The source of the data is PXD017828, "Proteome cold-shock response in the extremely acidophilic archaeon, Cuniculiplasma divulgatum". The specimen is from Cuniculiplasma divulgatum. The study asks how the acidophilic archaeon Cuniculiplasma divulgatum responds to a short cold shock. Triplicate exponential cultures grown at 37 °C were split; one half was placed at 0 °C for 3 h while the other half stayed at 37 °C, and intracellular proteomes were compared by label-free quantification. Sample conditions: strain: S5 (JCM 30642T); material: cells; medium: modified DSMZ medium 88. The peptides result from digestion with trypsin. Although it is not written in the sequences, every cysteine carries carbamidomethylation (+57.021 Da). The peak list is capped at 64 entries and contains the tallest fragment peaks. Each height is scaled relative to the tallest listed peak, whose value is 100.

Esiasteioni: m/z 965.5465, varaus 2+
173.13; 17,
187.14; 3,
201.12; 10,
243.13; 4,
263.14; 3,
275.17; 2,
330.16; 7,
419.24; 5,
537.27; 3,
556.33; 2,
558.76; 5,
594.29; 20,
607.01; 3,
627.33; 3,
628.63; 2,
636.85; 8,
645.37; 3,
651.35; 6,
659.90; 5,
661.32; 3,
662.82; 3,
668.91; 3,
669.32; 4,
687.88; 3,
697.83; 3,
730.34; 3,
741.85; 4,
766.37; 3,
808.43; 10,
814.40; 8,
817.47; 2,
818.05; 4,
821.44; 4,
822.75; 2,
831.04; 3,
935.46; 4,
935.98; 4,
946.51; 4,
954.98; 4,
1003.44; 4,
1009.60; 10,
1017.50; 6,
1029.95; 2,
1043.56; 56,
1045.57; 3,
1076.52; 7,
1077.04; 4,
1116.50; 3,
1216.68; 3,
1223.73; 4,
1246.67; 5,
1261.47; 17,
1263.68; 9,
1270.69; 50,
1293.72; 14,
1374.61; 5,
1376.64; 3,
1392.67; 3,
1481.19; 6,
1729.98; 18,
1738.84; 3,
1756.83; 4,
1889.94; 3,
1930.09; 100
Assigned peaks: y2 = 275.17 | y4 = 537.27 | y5 = 594.29 | y7 = 808.43 | y11 = 1246.67 | y12++ = 687.88 | y15 = 1729.98 | b2 = 201.12 | b3 = 330.16 | b5 = 556.33 | b9 = 1009.60 | b11 = 1223.73 | b12++ = 668.91 | b12-H2O++ = 659.90 | a2 = 173.13 | precursor = 1930.09
Assignment: TVELLKPDIITLGFDQK
Posterior probability: 99%
Formula: C89H148N20O27 | Precursor error: -2.0 ppm | Share of listed intensity explained: 41% | Cleavages seen: 10 of 16 | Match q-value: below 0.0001 | Neutral mass: 1929.078 Da